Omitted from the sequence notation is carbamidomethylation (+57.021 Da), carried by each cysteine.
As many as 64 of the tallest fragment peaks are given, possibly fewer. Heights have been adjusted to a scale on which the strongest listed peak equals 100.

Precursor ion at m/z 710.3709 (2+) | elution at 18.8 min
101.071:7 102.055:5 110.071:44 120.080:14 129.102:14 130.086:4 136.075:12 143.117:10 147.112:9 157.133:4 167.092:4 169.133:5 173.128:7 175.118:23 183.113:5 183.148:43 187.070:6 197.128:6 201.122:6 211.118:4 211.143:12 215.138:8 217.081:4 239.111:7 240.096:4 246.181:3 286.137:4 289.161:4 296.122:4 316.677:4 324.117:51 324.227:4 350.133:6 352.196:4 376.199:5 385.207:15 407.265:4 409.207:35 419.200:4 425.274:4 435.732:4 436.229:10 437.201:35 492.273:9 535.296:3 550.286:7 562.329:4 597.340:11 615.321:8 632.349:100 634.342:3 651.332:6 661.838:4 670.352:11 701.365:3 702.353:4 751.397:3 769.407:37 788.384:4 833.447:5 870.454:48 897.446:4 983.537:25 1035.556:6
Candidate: (pyro)-QDPILTHPVFNR
Certainty: secure, 99%
Molecular formula: C65H98N18O18
Share of listed intensity explained: 79%
Bonds covered: 10 of 11
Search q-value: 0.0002
Precursor neutral mass: 1418.727 Da
Peak annotations: imm(Q) = 101.071; imm(H) = 110.071; imm(F) = 120.080; int. PV-CO = 169.133; y1 = 175.118; int. PI-CO = 183.148; int. PV = 197.128; int. TH-CO = 211.118; int. PI = 211.143; int. LT = 215.138; int. TH = 239.111; y2 = 289.161; a3 = 296.122; b3 = 324.117; int. PIL = 324.227; int. LTH = 352.196; y6++ = 385.207; a4 = 409.207; int. PILT = 425.274; y7++ = 435.732; y3 = 436.229; b4 = 437.201; y8++ = 492.273; y4 = 535.296; b5 = 550.286; int. PILTH = 562.329; y10++ = 597.340; y5-NH3 = 615.321; y5 = 632.349; b6 = 651.332; prec-H2O++ = 701.365; y6 = 769.407; b7 = 788.384; y7 = 870.454; y8 = 983.537

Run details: The digesting enzyme was trypsin. How were the spectra acquired? On Q Exactive HF, using HCD.